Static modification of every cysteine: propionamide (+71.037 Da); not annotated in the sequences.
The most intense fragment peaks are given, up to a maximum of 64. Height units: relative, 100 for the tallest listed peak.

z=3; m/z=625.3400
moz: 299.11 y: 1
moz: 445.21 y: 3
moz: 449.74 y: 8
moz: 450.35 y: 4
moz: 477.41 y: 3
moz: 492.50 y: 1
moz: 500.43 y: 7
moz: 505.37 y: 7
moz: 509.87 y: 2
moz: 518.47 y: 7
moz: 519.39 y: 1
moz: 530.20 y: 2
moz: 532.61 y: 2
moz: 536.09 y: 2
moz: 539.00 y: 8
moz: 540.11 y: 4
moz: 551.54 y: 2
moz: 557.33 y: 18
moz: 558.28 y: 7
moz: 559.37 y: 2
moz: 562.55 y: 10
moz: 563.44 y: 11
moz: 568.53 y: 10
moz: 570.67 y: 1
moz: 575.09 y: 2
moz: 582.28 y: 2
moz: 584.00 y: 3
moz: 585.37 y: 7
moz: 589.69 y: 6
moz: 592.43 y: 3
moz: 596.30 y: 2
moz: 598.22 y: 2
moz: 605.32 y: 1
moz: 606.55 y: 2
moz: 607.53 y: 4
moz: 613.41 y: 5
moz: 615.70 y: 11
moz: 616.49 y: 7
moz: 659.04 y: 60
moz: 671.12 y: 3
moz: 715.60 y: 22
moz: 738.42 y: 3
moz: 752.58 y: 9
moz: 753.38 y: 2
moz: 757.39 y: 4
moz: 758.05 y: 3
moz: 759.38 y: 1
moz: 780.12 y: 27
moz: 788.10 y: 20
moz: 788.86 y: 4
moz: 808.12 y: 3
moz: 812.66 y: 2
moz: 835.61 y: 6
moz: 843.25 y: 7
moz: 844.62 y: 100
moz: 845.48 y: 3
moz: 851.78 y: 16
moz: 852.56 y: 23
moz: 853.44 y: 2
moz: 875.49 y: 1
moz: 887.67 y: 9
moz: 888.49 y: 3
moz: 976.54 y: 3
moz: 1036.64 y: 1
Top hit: SVEELGM(ox)ITGQKPVITR
Confidence: 0.99
Elemental formula: C80H140N22O27S | Calculated monoisotopic mass: 1872.9979 Da | Share of listed intensity explained: 51% | Cleavages seen: 7 of 16 | Measured neutral mass: 1872.998 Da
Explained peaks:
moz: 299.11 y: 1 id: unknown
moz: 445.21 y: 3 id: b4
moz: 449.74 y: 8 id: y8^2+
moz: 450.35 y: 4 id: unknown
moz: 477.41 y: 3 id: unknown
moz: 492.50 y: 1 id: unknown
moz: 500.43 y: 7 id: y9^2+
moz: 505.37 y: 7 id: unknown
moz: 509.87 y: 2 id: unknown
moz: 518.47 y: 7 id: unknown
moz: 519.39 y: 1 id: unknown
moz: 530.20 y: 2 id: unknown
moz: 532.61 y: 2 id: unknown
moz: 536.09 y: 2 id: unknown
moz: 539.00 y: 8 id: unknown
moz: 540.11 y: 4 id: unknown
moz: 551.54 y: 2 id: unknown
moz: 557.33 y: 18 id: y10^2+ or y15-H2O^3+
moz: 558.28 y: 7 id: unknown
moz: 559.37 y: 2 id: unknown
moz: 562.55 y: 10 id: unknown
moz: 563.44 y: 11 id: y15^3+
moz: 568.53 y: 10 id: unknown
moz: 570.67 y: 1 id: unknown
moz: 575.09 y: 2 id: unknown
moz: 582.28 y: 2 id: unknown
moz: 584.00 y: 3 id: unknown
moz: 585.37 y: 7 id: y5
moz: 589.69 y: 6 id: unknown
moz: 592.43 y: 3 id: unknown
moz: 596.30 y: 2 id: unknown
moz: 598.22 y: 2 id: unknown
moz: 605.32 y: 1 id: unknown
moz: 606.55 y: 2 id: unknown
moz: 607.53 y: 4 id: unknown
moz: 613.41 y: 5 id: unknown
moz: 615.70 y: 11 id: unknown
moz: 616.49 y: 7 id: unknown
moz: 659.04 y: 60 id: y12^2+
moz: 671.12 y: 3 id: unknown
moz: 715.60 y: 22 id: y13^2+
moz: 738.42 y: 3 id: unknown
moz: 752.58 y: 9 id: unknown
moz: 753.38 y: 2 id: unknown
moz: 757.39 y: 4 id: unknown
moz: 758.05 y: 3 id: unknown
moz: 759.38 y: 1 id: unknown
moz: 780.12 y: 27 id: y14^2+
moz: 788.10 y: 20 id: unknown
moz: 788.86 y: 4 id: unknown
moz: 808.12 y: 3 id: unknown
moz: 812.66 y: 2 id: unknown
moz: 835.61 y: 6 id: unknown
moz: 843.25 y: 7 id: unknown
moz: 844.62 y: 100 id: y15^2+
moz: 845.48 y: 3 id: unknown
moz: 851.78 y: 16 id: unknown
moz: 852.56 y: 23 id: unknown
moz: 853.44 y: 2 id: unknown
moz: 875.49 y: 1 id: unknown
moz: 887.67 y: 9 id: unknown
moz: 888.49 y: 3 id: unknown
moz: 976.54 y: 3 id: b9
moz: 1036.64 y: 1 id: unknown

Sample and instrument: Sample conditions: run type: fraction series; organism: Methanosaeta and Candidatus Velamenicoccus archaeovorus (enrichment culture); material: cells; medium: methanogenic medium with limonene as carbon source; extract: 10 000 S pellet (10kS cells); fraction: gel slice 10. Proteolysis: trypsin. The mass spectrometer used was LTQ Orbitrap Velos, with CID as the fragmentation method. Fragments were measured at unit resolution, so match them within 0.5 m/z.